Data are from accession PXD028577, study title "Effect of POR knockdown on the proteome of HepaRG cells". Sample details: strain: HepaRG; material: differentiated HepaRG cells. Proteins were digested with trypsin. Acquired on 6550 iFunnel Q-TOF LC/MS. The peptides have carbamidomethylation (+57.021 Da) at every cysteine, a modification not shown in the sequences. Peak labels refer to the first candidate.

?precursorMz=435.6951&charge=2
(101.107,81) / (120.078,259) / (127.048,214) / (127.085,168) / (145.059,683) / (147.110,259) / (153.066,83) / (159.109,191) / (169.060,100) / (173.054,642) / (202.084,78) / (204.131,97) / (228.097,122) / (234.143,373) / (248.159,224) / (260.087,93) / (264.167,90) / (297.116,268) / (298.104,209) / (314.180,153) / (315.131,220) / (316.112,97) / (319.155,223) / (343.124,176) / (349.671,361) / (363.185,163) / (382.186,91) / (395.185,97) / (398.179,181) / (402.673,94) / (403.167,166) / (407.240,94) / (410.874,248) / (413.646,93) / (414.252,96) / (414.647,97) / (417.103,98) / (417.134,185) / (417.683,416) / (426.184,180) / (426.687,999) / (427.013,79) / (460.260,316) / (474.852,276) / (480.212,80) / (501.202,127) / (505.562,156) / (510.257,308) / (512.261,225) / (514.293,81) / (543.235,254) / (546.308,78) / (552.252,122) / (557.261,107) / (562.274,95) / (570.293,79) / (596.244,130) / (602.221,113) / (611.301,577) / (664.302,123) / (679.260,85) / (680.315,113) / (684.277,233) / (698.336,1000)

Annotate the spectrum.
101.11 -> imm(K), 120.08 -> imm(F), 145.06 -> a2, 147.11 -> y1, 173.05 -> b2, 234.14 -> y2, 260.09 -> b3, 343.12 -> b4-H2O, 349.67 -> y6(2+), 363.19 -> y3, 398.18 -> y7-H2O(2+), 426.69 -> precursor-H2O(2+), 510.26 -> y4, 611.30 -> y5, 680.32 -> y6-H2O, 698.34 -> y6

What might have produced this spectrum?
  GDSTFESK (almost certain, 99%)